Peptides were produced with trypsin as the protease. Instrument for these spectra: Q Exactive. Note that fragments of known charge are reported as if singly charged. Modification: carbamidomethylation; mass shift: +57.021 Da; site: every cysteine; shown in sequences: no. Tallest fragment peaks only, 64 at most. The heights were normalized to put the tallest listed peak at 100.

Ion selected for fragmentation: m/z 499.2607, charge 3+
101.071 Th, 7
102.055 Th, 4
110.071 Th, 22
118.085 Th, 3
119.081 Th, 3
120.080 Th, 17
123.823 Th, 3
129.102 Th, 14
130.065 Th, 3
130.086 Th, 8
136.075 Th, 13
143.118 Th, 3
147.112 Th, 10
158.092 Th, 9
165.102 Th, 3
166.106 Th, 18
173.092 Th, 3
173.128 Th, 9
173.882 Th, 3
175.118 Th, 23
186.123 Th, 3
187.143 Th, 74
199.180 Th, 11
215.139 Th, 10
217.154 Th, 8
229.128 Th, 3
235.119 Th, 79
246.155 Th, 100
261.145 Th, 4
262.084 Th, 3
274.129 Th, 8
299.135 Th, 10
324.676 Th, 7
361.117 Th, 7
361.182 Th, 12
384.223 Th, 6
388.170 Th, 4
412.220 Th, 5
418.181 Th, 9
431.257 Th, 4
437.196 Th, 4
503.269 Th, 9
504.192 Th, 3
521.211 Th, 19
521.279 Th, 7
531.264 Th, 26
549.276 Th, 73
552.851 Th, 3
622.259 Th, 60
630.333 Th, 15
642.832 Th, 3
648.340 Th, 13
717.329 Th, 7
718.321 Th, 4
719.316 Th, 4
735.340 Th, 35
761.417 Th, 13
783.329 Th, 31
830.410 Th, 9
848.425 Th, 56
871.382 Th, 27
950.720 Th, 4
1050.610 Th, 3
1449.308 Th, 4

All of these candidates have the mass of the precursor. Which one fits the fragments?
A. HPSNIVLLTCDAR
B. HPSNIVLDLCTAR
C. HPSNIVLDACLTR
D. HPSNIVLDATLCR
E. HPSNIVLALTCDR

Best fit: A

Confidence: almost certain, 99%
Peak assignments: 110.07 Imm-H | 158.09 y1-NH3 | 175.12 y1 | 187.14 internal-LT-CO | 215.14 internal-LT | 229.13 y2-NH3 | 235.12 b2 | 246.16 y2 | 262.08 internal-TC | 299.14 internal-PSN | 324.68 b6++ | 361.18 y3 | 412.22 internal-PSNI | 418.18 b4-H2O | 521.21 y4 | 521.28 a5 | 531.26 b5-H2O | 549.28 b5 | 622.26 y5 | 630.33 b6-H2O | 648.34 b6 | 717.33 y6-H2O | 718.32 y6-NH3 | 735.34 y6 | 830.41 y7-H2O | 848.43 y7